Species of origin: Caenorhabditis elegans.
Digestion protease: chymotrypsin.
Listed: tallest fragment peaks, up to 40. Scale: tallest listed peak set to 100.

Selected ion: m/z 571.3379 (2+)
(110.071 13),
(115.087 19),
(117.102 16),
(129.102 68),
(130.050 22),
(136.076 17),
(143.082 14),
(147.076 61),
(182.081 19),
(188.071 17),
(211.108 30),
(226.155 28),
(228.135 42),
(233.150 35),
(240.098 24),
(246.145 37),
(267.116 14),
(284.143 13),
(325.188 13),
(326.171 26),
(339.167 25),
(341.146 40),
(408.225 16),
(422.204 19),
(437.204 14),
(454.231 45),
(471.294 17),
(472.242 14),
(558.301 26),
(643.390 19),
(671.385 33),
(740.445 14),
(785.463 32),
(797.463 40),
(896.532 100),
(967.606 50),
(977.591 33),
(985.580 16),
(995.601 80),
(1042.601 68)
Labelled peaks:
- a2+, 129.102
- y1-NH3+, 130.050
- y1+, 147.076
- PK internal, 226.155
- y2-H2O+, 228.135
- y2+, 246.145
- y4+, 471.294
- b6+, 558.301
- a7+, 643.390
- b7+, 671.385
- b9+, 896.532
- a10+, 967.606
- b10-H2O+, 977.591
- y9+, 985.580
- b10+, 995.601
- y10+, 1042.601
Rank 1: VGGSTRIPKVQ
Certainty: near certain
PTMs: none; Chemical formula: C49H88N16O15; Calculated monoisotopic mass: 1140.6615 Da; Bond coverage: 6 of 10; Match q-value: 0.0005